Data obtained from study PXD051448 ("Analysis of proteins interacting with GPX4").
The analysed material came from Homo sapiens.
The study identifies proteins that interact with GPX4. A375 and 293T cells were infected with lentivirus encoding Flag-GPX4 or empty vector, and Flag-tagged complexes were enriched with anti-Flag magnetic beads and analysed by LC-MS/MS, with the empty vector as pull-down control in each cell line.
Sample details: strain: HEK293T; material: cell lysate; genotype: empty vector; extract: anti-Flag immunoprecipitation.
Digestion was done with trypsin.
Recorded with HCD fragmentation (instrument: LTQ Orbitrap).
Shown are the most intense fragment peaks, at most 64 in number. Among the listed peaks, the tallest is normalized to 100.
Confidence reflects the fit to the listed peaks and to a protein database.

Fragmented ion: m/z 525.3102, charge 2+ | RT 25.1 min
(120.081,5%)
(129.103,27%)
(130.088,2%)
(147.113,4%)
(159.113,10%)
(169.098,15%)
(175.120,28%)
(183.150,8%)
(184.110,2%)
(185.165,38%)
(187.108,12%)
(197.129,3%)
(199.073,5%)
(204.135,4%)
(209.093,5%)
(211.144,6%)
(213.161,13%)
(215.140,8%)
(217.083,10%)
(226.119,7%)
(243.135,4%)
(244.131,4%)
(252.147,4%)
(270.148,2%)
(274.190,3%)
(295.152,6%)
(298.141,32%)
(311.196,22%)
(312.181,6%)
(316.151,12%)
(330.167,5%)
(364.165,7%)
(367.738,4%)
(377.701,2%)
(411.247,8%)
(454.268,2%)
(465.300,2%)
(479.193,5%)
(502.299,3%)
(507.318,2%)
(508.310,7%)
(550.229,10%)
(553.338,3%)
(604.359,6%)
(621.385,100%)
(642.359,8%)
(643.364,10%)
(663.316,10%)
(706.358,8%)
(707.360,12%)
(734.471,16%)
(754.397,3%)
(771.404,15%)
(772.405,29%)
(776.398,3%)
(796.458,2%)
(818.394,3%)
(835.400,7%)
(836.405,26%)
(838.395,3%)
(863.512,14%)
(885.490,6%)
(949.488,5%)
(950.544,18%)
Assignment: VSELPIVHR
Match probability: 99%
Elemental formula: C47H80N14O13 | Monoisotopic mass: 1048.6029 Da | Precursor error: +2.8 ppm | Observed mass: 1048.606 Da | Termini: one end was not made by the enzyme | Order not shown by the fragments: P5-I6
Fragment matches: 159.113 a2+, 169.098 b2-H2O+, 175.120 y1+, 183.150 int(LP-CO), 185.165 int(IV-CO), 187.108 b2+, 199.073 int(SE-H2O), 211.144 int(LP), 213.161 int(IV), 215.140 int(EL-CO), 217.083 int(SE), 243.135 int(EL), 295.152 y2-NH3+, 298.141 b3-H2O+, 311.196 y5++, 312.181 y2+, 316.151 b3+, 330.167 int(SEL), 367.738 y6++, 411.247 y3+, 604.359 y5-NH3+, 621.385 y5+, 734.471 y6+, 863.512 y7+, 950.544 y8+